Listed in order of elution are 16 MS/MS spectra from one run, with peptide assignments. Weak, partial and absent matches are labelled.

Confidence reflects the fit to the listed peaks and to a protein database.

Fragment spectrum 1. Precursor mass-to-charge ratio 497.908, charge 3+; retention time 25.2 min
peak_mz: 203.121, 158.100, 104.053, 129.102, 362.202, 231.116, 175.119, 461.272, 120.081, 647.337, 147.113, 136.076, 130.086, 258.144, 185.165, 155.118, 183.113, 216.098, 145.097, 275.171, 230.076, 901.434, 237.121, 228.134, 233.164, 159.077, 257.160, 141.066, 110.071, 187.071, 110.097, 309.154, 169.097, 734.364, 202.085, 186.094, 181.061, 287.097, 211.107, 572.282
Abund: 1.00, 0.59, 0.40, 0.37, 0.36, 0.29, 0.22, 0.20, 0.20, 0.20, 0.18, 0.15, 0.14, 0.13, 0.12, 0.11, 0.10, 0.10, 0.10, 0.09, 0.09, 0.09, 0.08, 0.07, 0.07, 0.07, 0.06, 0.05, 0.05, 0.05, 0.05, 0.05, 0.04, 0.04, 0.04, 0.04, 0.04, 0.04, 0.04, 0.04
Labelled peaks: 147.113 = y1+; 275.171 = y2+; 362.202 = y3+; 461.272 = y4+; 647.337 = y6+; 231.116 = b2+; 129.102 = y1-H2O+; 130.086 = y1-NH3+; 257.160 = y2-H2O+; 258.144 = y2-NH3+; 901.434 = y9-H2O+; 203.121 = a2+; 141.066 = int(TG-H2O); 159.077 = int(TG); 187.071 = int(GE); 216.098 = int(NT); 228.134 = int(IN); 230.076 = int(ND); 287.097 = int(NDG); 104.053 = imm(M)
Leading candidate: MVINDGNTGEVSQK (highly likely)
PTMs: none; Matched intensity: 65%; Backbone bonds with an ion: 6 of 13; Neutral mass: 1490.702 Da

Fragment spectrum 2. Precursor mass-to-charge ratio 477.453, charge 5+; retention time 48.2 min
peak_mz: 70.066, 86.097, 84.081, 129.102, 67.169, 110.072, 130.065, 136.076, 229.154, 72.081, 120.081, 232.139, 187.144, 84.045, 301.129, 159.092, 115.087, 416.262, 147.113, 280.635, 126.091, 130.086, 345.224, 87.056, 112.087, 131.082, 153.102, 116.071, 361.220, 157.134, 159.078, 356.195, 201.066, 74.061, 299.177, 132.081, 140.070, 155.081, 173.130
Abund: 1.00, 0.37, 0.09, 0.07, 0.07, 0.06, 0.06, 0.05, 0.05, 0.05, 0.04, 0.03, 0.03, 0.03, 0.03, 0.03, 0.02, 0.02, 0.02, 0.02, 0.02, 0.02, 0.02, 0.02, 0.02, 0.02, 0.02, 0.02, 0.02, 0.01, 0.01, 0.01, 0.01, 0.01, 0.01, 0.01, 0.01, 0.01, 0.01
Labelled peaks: 361.220 = y3+; 299.177 = y5++; 356.195 = y6++; 70.066 = imm(P); 72.081 = imm(V); 74.061 = imm(T); 84.081 = imm(K-NH3); 86.097 = imm(L/I); 87.056 = imm(N); 110.072 = imm(H); 112.087 = imm(R-NH3); 136.076 = imm(Y)
Leading candidate: KDNGLGDLKYPLAADTNHVVSR (about even)
Neutral mass: 2382.229 Da

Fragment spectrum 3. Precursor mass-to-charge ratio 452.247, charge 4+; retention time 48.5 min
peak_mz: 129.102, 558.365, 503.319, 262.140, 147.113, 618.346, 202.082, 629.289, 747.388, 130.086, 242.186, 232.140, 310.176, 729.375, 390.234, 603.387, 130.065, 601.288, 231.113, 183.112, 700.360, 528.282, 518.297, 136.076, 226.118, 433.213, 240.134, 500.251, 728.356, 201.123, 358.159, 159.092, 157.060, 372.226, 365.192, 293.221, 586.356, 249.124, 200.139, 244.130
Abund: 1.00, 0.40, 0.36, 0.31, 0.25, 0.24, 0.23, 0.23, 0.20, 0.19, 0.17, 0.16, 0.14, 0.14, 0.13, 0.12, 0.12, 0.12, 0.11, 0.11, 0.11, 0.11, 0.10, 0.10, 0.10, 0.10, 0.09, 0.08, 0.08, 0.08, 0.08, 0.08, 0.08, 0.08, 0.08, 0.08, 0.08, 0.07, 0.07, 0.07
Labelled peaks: 147.113 = y1+; 262.140 = y2+; 390.234 = y3+; 503.319 = y4+; 618.346 = y5+; 747.388 = y6+; 242.186 = b2+; 518.297 = b4+; 129.102 = y1-H2O+; 130.086 = y1-NH3+; 244.130 = y2-H2O+; 372.226 = y3-H2O+; 729.375 = y6-H2O+; 365.192 = y6-H2O++; 700.360 = b12-NH3++; 358.159 = int(LED)
Leading candidate: LKEFLNSNLEDLKDK (almost certain)
PTMs: none; Matched intensity: 54%; Backbone bonds with an ion: 8 of 14; Neutral mass: 1804.959 Da

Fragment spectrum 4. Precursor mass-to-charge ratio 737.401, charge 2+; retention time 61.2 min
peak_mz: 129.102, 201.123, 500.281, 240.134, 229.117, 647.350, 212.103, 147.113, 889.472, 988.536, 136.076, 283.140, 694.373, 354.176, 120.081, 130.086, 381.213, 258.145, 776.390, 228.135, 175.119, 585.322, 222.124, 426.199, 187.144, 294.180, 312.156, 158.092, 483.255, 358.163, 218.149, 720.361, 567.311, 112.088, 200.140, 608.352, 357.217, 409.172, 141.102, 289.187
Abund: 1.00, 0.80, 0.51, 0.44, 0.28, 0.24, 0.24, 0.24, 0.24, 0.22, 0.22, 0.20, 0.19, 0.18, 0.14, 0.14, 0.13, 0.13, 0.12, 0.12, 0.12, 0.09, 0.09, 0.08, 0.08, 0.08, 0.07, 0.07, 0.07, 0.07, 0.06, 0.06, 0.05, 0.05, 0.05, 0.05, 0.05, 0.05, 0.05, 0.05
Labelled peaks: 147.113 = y1+; 218.149 = y2+; 289.187 = y3+; 500.281 = y5+; 647.350 = y6+; 776.390 = y7+; 889.472 = y8+; 988.536 = y9+; 229.117 = b2+; 358.163 = b3+; 585.322 = b5+; 129.102 = y1-H2O+; 130.086 = y1-NH3+; 200.140 = y2-H2O+; 483.255 = y5-NH3+; 567.311 = b5-H2O+; 201.123 = a2+; 212.103 = int(PN); 240.134 = int(EK-H2O); 258.145 = int(EK); 283.140 = int(PNA); 354.176 = int(PNAA); 120.081 = imm(F)
Leading candidate: DIEKVIEFPNAAK (almost certain)
PTMs: none; Matched intensity: 78%; Backbone bonds with an ion: 10 of 12; Neutral mass: 1472.787 Da

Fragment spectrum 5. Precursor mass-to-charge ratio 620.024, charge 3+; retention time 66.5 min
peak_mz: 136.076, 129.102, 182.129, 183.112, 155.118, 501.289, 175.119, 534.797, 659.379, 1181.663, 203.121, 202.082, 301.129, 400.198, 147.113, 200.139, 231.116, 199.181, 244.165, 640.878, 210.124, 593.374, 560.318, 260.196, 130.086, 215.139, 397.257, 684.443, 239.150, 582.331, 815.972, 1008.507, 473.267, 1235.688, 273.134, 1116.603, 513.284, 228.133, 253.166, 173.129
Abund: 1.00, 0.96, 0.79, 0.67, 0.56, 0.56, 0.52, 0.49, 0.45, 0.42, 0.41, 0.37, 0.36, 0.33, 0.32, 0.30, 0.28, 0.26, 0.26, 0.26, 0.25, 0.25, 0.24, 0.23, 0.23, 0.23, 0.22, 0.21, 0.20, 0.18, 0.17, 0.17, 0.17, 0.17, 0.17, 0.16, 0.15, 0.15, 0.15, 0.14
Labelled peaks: 147.113 = y1+; 260.196 = y2+; 397.257 = y3+; 560.318 = y4+; 659.379 = y5+; 815.972 = y13++; 228.133 = b2+; 129.102 = y1-H2O+; 130.086 = y1-NH3+; 210.124 = b2-H2O+; 593.374 = b5-NH3+; 534.797 = b9-H2O++; 1181.663 = b10-H2O+; 640.878 = b11-H2O++; 200.139 = a2+; 400.198 = int(VYH); 513.284 = int(IVYH); 136.076 = imm(Y)
Leading candidate: QVLLRPYESIVYHLK (highly likely)
PTMs: none; Matched intensity: 48%; Backbone bonds with an ion: 6 of 14; Neutral mass: 1857.050 Da

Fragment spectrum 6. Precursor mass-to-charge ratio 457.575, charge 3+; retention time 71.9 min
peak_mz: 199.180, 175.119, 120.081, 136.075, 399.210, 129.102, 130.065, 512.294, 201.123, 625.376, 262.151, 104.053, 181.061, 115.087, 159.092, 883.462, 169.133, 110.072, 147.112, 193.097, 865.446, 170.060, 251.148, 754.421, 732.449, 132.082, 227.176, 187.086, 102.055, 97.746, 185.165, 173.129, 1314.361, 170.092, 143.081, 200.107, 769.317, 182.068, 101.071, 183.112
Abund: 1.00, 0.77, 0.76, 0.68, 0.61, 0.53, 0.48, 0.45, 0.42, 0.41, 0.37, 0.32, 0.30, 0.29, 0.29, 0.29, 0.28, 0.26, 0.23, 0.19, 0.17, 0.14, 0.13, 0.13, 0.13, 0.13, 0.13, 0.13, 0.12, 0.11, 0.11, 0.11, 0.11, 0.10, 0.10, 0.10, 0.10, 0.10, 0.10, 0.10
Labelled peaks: 175.119 = y1+; 262.151 = y2+; 399.210 = y3+; 200.107 = y3++; 512.294 = y4+; 625.376 = y5+; 754.421 = y6+; 883.462 = y7+; 227.176 = b2+; 865.446 = y7-H2O+; 199.180 = a2+; 251.148 = int(LH); 102.055 = imm(E); 104.053 = imm(M); 110.072 = imm(H)
Leading candidate: LLNM(ox)EEILHSR (almost certain)
PTMs: oxidation on M4; Matched intensity: 47%; Backbone bonds with an ion: 8 of 10; Neutral mass: 1369.703 Da

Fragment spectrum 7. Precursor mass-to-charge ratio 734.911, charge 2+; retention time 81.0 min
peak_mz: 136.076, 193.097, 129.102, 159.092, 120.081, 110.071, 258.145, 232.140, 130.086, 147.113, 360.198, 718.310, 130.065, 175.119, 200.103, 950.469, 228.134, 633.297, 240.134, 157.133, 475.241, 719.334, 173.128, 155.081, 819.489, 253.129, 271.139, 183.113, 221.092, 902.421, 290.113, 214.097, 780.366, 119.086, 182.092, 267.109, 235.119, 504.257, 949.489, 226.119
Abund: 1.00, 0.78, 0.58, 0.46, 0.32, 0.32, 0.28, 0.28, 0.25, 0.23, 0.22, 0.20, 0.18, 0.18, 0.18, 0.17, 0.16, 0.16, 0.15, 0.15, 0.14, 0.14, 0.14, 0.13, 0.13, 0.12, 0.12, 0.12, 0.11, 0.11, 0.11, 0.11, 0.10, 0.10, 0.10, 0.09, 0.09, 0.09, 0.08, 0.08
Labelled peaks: 147.113 = y1+; 819.489 = y7+; 200.103 = b2+; 271.139 = b3+; 129.102 = y1-H2O+; 130.086 = y1-NH3+; 258.145 = y2-H2O+; 182.092 = b2-H2O+; 253.129 = b3-H2O+; 504.257 = b5-NH3+; 633.297 = b6-NH3+; 780.366 = b7-NH3+; 949.489 = b9-H2O+; 950.469 = b9-NH3+; 475.241 = b9-H2O++; 110.071 = imm(H); 120.081 = imm(F)
Leading candidate: QAAIHEFLGLIEK (highly likely)
PTMs: none; Matched intensity: 40%; Backbone bonds with an ion: 4 of 12; Neutral mass: 1467.807 Da

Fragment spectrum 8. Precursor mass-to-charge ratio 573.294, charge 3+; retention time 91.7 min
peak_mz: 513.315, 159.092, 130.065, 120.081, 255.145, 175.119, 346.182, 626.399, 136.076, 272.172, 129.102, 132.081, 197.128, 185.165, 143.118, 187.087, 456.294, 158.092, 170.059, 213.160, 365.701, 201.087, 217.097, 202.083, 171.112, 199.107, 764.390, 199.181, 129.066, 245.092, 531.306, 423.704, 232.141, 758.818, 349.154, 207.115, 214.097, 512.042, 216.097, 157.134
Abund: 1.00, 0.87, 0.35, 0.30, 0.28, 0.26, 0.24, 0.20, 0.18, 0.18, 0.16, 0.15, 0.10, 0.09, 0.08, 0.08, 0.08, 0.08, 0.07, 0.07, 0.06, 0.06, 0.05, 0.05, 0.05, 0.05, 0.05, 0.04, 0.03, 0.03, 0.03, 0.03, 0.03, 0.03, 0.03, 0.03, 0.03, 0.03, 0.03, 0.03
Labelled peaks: 175.119 = y1+; 272.172 = y2+; 456.294 = y4+; 513.315 = y5+; 626.399 = y6+; 158.092 = y1-NH3+; 255.145 = y2-NH3+; 245.092 = b2-NH3+; 129.066 = int(GA); 143.118 = int(LG-CO); 171.112 = int(LG); 202.083 = int(SN); 216.097 = int(NT); 120.081 = imm(F); 159.092 = imm(W)
Leading candidate: FNTESNVNWLGAIPR (highly likely)
PTMs: none; Matched intensity: 63%; Backbone bonds with an ion: 5 of 14; Neutral mass: 1716.860 Da

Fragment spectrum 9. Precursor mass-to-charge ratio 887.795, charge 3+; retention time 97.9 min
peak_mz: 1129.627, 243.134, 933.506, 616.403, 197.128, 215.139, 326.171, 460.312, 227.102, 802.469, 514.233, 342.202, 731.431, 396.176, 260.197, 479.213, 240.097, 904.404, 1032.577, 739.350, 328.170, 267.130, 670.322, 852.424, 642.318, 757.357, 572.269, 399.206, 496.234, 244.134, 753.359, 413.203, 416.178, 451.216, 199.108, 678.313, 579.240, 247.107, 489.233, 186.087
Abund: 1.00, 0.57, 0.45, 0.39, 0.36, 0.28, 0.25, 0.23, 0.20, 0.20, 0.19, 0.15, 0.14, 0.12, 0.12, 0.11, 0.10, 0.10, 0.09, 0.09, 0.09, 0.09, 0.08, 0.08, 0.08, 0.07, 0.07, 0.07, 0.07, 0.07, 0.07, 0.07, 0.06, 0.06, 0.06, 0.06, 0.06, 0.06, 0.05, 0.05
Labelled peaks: 260.197 = y2+; 460.312 = y4+; 616.403 = y6+; 731.431 = y7+; 802.469 = y8+; 933.506 = y9+; 1032.577 = y10+; 1129.627 = y11+; 243.134 = b2+; 342.202 = b3+; 215.139 = a2+; 186.087 = int(QG); 197.128 = int(VP); 199.108 = int(TP); 227.102 = int(PE); 326.171 = int(PEV); 328.170 = int(PVM); 399.206 = int(PVMA); 416.178 = int(TEQG); 489.233 = int(PEVY); 514.233 = int(PVMAD)
Leading candidate: LEVSTPEVYTEQGVPVMADGVSIIK (highly likely)
PTMs: none; Matched intensity: 77%; Backbone bonds with an ion: 10 of 24; Neutral mass: 2660.363 Da

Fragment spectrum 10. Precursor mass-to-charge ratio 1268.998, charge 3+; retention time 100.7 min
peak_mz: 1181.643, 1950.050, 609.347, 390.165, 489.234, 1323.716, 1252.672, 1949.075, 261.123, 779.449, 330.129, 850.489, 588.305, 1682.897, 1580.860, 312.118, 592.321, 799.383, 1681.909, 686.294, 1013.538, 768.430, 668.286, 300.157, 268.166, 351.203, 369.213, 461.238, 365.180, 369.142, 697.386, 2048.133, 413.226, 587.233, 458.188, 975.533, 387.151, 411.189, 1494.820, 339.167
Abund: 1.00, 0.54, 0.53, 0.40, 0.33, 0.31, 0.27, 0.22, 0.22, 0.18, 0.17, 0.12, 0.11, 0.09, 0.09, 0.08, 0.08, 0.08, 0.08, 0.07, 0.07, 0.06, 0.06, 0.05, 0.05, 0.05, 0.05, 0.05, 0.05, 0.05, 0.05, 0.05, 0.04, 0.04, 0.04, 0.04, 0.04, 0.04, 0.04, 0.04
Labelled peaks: 413.226 = y3+; 609.347 = y5+; 779.449 = y7+; 850.489 = y8+; 1013.538 = y9+; 1181.643 = y11+; 1252.672 = y12+; 1323.716 = y13+; 1580.860 = y16+; 1681.909 = y17+; 1949.075 = y20+; 2048.133 = y21+; 387.151 = b4+; 458.188 = b5+; 587.233 = b6+; 686.294 = b7+; 799.383 = b8+; 592.321 = y5-NH3+; 1494.820 = y30-H2O++; 369.142 = b4-H2O+; 668.286 = b7-H2O+; 261.123 = int(PY); 268.166 = int(GIP); 300.157 = int(AEV); 312.118 = int(AEE-H2O); 330.129 = int(AEE); 369.213 = int(PGIT); 390.165 = int(PYE); 489.234 = int(PYEV); 588.305 = int(PYEVV)
Leading candidate: GAEEAEVLATQGIPYEVVPGITSGIAAPAYAGIPVTHR (highly likely)
PTMs: none; Matched intensity: 83%; Backbone bonds with an ion: 17 of 37; Neutral mass: 3803.972 Da

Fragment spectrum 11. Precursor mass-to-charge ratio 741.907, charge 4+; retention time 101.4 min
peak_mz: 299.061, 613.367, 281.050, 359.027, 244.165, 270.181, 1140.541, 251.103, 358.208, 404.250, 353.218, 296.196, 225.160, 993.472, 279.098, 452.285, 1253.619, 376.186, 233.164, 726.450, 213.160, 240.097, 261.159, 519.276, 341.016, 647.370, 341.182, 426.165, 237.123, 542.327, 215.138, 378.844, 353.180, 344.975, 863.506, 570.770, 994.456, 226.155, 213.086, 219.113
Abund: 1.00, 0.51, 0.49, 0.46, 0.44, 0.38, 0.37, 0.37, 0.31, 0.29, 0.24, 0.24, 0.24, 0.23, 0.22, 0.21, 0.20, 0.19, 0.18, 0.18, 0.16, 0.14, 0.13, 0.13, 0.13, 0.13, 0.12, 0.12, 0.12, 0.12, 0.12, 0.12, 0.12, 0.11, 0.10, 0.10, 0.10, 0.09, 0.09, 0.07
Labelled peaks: 244.165 = y2+; 358.208 = y3+; 542.327 = y5+; 613.367 = y6+; 726.450 = y7+; 863.506 = y8+; 270.181 = b3+; 226.155 = y2-H2O+; 341.182 = y3-NH3+
Leading candidate: IGVLTVLSGTTEEAVAKDVAM(ox)HIAAINPK (highly likely)
PTMs: oxidation on M21; Matched intensity: 25%; Backbone bonds with an ion: 7 of 28; Neutral mass: 2963.599 Da

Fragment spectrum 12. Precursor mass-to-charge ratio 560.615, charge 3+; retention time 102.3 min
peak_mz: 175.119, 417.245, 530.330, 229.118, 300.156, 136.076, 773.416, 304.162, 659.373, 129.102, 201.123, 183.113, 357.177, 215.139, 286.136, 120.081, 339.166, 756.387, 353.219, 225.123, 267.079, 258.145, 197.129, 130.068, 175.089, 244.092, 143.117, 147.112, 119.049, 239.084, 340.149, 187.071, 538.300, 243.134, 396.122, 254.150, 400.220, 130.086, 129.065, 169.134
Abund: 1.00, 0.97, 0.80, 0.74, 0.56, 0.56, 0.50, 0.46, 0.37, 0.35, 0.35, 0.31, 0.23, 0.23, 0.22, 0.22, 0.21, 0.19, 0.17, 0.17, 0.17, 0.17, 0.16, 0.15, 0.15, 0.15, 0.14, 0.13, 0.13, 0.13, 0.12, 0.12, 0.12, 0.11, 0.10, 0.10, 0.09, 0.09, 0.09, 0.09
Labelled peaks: 175.119 = y1+; 304.162 = y2+; 417.245 = y3+; 530.330 = y4+; 659.373 = y5+; 773.416 = y6+; 229.118 = b2+; 300.156 = b3+; 400.220 = y3-NH3+; 756.387 = y6-NH3+; 201.123 = a2+; 187.071 = int(DA); 215.139 = int(EL-CO); 225.123 = int(EL-H2O); 239.084 = int(YC-CO); 243.134 = int(EL); 244.092 = int(NE); 267.079 = int(YC); 339.166 = int(ELN-H2O); 357.177 = int(ELN); 396.122 = int(YCE); 136.076 = imm(Y)
Leading candidate: LDAVYCELNELLER (almost certain)
PTMs: none; Matched intensity: 74%; Backbone bonds with an ion: 8 of 13; Neutral mass: 1678.823 Da

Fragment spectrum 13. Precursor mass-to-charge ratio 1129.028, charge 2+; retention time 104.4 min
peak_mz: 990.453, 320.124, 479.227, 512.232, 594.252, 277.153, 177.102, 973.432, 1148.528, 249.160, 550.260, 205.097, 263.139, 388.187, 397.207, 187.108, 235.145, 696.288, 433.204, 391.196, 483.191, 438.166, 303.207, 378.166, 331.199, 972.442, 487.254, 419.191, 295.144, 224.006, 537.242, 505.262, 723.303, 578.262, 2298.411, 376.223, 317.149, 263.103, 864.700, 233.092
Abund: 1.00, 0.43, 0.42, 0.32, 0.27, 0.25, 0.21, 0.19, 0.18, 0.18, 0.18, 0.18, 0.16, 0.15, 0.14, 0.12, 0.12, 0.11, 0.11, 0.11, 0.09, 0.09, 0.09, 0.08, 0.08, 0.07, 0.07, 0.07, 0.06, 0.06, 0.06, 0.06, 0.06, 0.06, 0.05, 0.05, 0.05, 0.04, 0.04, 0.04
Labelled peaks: 479.227 = y4+; 594.252 = y5+; 723.303 = y6+; 990.453 = y9+; 1148.528 = y11+; 205.097 = b2+; 320.124 = b3+; 419.191 = b4+; 972.442 = y9-H2O+; 973.432 = y9-NH3+; 537.242 = y10-H2O++; 177.102 = a2+; 391.196 = a4+; 235.145 = int(VY-CO); 249.160 = int(YL-CO); 263.103 = int(FD); 263.139 = int(VY); 277.153 = int(YL); 376.223 = int(VYL); 378.166 = int(DVY); 397.207 = int(PGLE); 505.262 = int(YLLD); 512.232 = int(PGLED)
Leading candidate: GFDVYLLDWGTPGLEDSNMK (highly likely)
PTMs: none; Matched intensity: 76%; Backbone bonds with an ion: 8 of 19; Neutral mass: 2256.041 Da

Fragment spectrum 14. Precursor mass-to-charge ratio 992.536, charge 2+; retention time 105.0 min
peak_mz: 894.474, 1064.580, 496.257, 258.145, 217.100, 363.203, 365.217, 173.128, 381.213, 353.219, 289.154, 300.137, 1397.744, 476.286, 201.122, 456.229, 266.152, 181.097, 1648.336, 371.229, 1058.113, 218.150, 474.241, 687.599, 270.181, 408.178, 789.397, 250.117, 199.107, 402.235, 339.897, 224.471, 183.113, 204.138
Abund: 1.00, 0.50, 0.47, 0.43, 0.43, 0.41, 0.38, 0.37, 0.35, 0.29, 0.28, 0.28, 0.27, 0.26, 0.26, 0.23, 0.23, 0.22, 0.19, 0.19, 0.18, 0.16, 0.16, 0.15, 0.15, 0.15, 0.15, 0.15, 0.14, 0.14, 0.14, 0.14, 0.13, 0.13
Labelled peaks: 218.150 = y2+; 365.217 = y3+; 496.257 = y4+; 894.474 = y8+; 1064.580 = y10+; 1397.744 = y13+; 217.100 = b2+; 474.241 = b5+; 201.122 = y2-NH3+; 300.137 = b3-H2O+; 456.229 = b5-H2O+; 789.397 = b8-H2O+; 181.097 = int(PT-H2O); 199.107 = int(PT); 258.145 = int(TVG); 270.181 = int(VGL); 371.229 = int(TVGL)
Leading candidate: LCTVGLGYIGLPTSIMFAK (highly likely)
PTMs: none; Matched intensity: 59%; Backbone bonds with an ion: 8 of 18; Neutral mass: 1983.057 Da

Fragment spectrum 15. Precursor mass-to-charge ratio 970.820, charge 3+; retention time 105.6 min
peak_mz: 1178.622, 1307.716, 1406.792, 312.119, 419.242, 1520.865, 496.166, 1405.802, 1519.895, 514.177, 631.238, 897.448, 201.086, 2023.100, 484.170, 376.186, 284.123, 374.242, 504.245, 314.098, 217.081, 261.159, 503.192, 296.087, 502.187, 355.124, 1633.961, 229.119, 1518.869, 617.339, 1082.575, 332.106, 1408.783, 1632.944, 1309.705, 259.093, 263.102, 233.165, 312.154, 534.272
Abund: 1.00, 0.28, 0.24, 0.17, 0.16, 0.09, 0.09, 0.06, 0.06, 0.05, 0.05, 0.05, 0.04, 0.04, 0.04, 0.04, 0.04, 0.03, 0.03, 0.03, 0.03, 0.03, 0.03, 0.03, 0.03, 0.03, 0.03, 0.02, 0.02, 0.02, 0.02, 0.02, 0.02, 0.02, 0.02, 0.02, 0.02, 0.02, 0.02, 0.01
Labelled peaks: 419.242 = y3+; 534.272 = y4+; 897.448 = y7+; 1178.622 = y10+; 1518.869 = y13+; 201.086 = b2+; 312.119 = b3-H2O+; 514.177 = b5-H2O+; 217.081 = int(ES); 229.119 = int(VE); 233.165 = int(FL-CO); 259.093 = int(EE); 261.159 = int(FL); 263.102 = int(DF); 314.098 = int(ESD-H2O); 332.106 = int(ESD); 374.242 = int(FLI); 376.186 = int(DFL)
Leading candidate: EAESDVEEGADFLIVKPALSYLDIMR (highly likely)
PTMs: none; Matched intensity: 58%; Backbone bonds with an ion: 6 of 25; Neutral mass: 2909.438 Da

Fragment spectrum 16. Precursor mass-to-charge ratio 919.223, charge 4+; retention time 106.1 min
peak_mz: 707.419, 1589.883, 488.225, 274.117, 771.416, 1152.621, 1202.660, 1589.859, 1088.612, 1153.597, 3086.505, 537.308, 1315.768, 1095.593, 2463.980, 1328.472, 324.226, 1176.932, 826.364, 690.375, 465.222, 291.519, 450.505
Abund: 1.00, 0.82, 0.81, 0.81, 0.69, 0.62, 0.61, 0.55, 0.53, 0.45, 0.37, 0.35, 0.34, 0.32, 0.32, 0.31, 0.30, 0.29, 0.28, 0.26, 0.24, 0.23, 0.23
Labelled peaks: 488.225 = y4+; 771.416 = y7+; 1095.593 = y10+; 1152.621 = y11+; 690.375 = y13++; 1589.883 = y15+; 707.419 = y7-CH4SO+; 1088.612 = y11-CH4SO+; 1202.660 = y12-CH4SO+; 324.226 = int(PIL)
Leading candidate: DLQGGTFTITNGGVFGSLMSTPILNGPQVGILGM(ox)HK (about even)
Neutral mass: 3672.863 Da

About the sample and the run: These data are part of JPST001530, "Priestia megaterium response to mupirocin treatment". Source species: Priestia megaterium NBRC 15308 = ATCC 14581. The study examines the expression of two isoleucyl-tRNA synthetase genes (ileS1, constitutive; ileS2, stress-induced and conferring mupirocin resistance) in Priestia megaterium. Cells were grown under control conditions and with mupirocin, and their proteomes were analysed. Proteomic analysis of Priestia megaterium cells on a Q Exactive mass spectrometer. The sample was digested using trypsin. Tandem mass spectra were obtained on Q Exactive.